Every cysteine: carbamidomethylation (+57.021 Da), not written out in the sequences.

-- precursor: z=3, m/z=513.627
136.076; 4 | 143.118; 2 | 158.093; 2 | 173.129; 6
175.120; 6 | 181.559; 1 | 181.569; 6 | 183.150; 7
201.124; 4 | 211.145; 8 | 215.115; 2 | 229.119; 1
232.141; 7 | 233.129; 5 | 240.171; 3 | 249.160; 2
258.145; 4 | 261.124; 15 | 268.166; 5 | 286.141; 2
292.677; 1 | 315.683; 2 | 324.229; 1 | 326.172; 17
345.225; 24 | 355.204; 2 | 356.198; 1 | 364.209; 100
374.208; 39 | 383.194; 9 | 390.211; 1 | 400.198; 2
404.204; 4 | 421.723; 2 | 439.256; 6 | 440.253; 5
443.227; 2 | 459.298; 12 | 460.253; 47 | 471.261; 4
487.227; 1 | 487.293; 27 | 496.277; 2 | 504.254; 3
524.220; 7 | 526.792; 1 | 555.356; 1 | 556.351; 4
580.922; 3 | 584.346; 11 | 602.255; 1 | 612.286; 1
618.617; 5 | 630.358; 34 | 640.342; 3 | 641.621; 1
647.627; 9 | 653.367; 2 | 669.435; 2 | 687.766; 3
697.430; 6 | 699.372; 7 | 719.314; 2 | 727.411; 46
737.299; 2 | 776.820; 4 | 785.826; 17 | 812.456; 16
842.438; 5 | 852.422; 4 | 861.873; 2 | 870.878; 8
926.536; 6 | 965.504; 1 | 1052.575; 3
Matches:
* IPYLPLDPK[Acetyl]DIGR: 0.98
Molecular formula: C72H115N17O20
Theoretical neutral mass: 1537.8504 Da
Bonds covered: 11 of 12
Order not fixed by the main ion series: I1-P2
Labelled peaks:
  364.209 y6²⁺
  460.253 y4
  727.411 y6
  374.208 b3
  630.358 y5
  487.293 b4
  345.225 y3
  326.172 internal-PLD
  812.456 b7
  261.124 internal-PY
  459.298 a4
  584.346 b5
  383.194 internal-DPK[Acetyl]
  211.145 b2
  699.372 internal-PYLPLD
  232.141 y2
  183.150 a2
  697.430 b6
  439.256 internal-LPLD
  175.120 y1
  233.129 internal-PY-CO
  268.166 internal-PK[Acetyl]
  842.438 y7
  471.261 internal-PYLP
  136.076 Y immonium
  556.351 a5
  201.124 internal-LD-CO
  258.145 internal-K[Acetyl]D-CO
  240.171 internal-PK[Acetyl]-CO
  1052.575 y9
  669.435 a6
  215.115 y2-NH3
  421.723 y7²⁺
  286.141 internal-K[Acetyl]D
  355.204 y6-H2O²⁺
  158.093 y1-NH3
  443.227 y4-NH3
  143.118 K(ac) immonium
  315.683 y5²⁺
  496.277 internal-LDPK[Acetyl]
  526.792 y9²⁺
  324.229 internal-LPL
  356.198 b3-H2O
  229.119 internal-LD

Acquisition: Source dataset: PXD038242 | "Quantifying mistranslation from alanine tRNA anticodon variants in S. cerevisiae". The sample was prepared from Saccharomyces cerevisiae. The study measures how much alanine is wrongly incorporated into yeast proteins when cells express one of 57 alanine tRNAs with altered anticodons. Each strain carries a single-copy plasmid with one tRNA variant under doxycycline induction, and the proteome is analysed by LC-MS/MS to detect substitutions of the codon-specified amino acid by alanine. Recorded for this sample: material: cells; medium: medium lacking leucine and uracil. Enzyme used for proteolysis: trypsin. Measured on Orbitrap Eclipse (HCD).